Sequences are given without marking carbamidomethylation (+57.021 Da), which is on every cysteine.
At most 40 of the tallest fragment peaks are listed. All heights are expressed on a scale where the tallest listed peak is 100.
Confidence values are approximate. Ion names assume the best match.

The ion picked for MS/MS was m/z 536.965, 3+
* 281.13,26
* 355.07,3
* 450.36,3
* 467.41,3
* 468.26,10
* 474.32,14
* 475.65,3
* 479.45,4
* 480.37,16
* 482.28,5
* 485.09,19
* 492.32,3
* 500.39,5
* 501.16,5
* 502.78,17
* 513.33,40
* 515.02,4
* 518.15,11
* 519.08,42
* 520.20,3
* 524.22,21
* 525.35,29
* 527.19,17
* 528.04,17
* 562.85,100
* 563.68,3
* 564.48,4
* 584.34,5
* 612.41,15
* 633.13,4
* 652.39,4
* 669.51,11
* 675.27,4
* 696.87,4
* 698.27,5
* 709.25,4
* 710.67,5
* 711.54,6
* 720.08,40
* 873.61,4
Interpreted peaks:
562.85 y10++
513.33 y9++
720.08 y13++
485.09 y8++ or b5+
480.37 y13+++
612.41 y11++
518.15 y14+++
669.51 y12++
468.26 b5-NH3+
482.28 y4+
584.34 b6+
564.48 b11++
Ranked matches: {"GITNVVGDNTRPPLR": "90%"}
Molecular formula: C68H117N23O22; Intensity explained: 51%; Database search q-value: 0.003; Measured neutral mass: 1607.873 Da; Cleavage: one end was not made by the enzyme

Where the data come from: The sample under study is from Verticillium longisporum. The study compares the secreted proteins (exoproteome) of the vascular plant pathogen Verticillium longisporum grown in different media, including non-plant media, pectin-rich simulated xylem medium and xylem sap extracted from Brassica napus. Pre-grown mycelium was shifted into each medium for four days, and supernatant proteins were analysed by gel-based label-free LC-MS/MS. The sample: strain: Vl43; material: culture supernatant (exoproteome); medium: simulated xylem medium; time: 4 days in test medium after 4 days pre-culture. Enzymatic digestion was performed using trypsin. The fragmentation method was CID, and the measurements were made on LTQ Orbitrap Velos. Fragment m/z values are accurate only to about 0.5.